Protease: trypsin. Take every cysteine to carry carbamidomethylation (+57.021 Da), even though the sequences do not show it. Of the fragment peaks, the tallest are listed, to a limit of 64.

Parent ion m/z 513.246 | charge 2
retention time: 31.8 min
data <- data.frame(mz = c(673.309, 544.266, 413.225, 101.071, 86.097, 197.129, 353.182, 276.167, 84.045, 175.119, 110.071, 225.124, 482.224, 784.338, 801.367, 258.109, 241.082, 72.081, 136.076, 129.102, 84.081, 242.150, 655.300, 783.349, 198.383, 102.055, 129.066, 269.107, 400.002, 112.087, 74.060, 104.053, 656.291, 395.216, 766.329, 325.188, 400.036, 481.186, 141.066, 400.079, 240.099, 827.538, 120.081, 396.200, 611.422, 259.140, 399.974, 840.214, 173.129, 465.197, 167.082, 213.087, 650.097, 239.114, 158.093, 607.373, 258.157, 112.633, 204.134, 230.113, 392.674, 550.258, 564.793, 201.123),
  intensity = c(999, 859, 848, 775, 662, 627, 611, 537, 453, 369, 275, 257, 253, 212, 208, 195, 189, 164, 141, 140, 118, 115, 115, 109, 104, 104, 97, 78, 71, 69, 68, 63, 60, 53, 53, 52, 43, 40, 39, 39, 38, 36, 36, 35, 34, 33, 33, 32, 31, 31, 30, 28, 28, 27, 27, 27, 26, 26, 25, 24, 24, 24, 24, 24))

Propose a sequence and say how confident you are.
[Gln->pyro-Glu]-QLQEMHTR
Estimated confidence: almost certain
Not ruled out: none

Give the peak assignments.
- 673.309: y(5)
- 544.266: y(4)
- 413.225: y(3)
- 101.071: Q immonium
- 86.097: L/I immonium
- 197.129: a(2)
- 353.182: b(3)
- 276.167: y(2)
- 84.045: a(1)
- 175.119: y(1)
- 110.071: H immonium
- 225.124: b(2)
- 482.224: b(4)
- 784.338: y(6)-NH3
- 801.367: y(6)
- 258.109: int. QE
- 242.150: int. LQ
- 655.300: y(5)-H2O
- 783.349: y(6)-H2O
- 102.055: E immonium
- 269.107: int. MH
- 112.087: R-NH3 immonium
- 74.060: T immonium
- 104.053: M immonium
- 395.216: y(3)-H2O
- 325.188: a(3)
- 240.099: int. QE-H2O
- 396.200: y(3)-NH3
- 259.140: y(2)-NH3
- 465.197: b(4)-NH3
- 239.114: int. HT
- 158.093: y(1)-NH3
- 258.157: y(2)-H2O
- 230.113: int. QE-CO
- 392.674: y(6)-NH3++